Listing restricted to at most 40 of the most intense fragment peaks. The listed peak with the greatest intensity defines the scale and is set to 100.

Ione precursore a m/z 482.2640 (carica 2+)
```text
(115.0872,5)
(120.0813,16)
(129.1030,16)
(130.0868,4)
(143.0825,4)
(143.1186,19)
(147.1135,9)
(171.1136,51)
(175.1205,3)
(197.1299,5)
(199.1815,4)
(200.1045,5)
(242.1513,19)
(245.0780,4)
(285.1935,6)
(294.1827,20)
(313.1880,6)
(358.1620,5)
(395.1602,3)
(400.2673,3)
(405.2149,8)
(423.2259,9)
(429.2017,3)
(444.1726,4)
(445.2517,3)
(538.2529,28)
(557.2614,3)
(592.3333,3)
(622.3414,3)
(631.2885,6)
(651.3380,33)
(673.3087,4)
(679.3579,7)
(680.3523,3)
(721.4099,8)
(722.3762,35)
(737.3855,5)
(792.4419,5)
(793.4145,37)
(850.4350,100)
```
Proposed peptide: LGAAIDEFK 99%
Molecular formula: C44H70N10O14 | Calculated monoisotopic mass: 962.5073 Da | Backbone bonds with an ion: 8 of 8 | From protein: ATP synthase subunit alpha (atpA, A0A4P6HP40) | Residues the ladder does not order: none
Fragment annotation: int(AA-CO) (115.0872), Imm-F (120.0813), y1-H2O (129.1030), y1-NH3 (130.0868), int(AA) (143.0825), a2 (143.1186), y1 (147.1135), b2 (171.1136), int(GAA) (200.1045), b3 (242.1513), int(DE) (245.0780), a4 (285.1935), y2 (294.1827), b4 (313.1880), int(IDE) (358.1620), y3-H2O (405.2149), y3 (423.2259), int(AIDE) (429.2017), y4 (538.2529), y5 (651.3380), y6 (722.3762), y7 (793.4145), y8 (850.4350)

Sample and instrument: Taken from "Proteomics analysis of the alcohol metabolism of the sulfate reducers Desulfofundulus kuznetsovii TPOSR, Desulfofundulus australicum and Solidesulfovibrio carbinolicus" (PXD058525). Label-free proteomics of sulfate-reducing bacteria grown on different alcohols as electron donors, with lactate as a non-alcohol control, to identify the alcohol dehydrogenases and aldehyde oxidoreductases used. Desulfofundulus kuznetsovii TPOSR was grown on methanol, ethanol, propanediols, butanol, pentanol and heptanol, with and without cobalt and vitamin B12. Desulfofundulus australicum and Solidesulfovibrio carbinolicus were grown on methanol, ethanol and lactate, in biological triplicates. The sample: material: cells; genotype: wild type; treatment: electron donor: methanol; dose: 20 mM; medium: sulfate basal medium with cobalt and vitamin B12; time: mid-exponential phase. The proteins had been digested by trypsin. MS/MS on Orbitrap Exploris 480, fragmentation by HCD.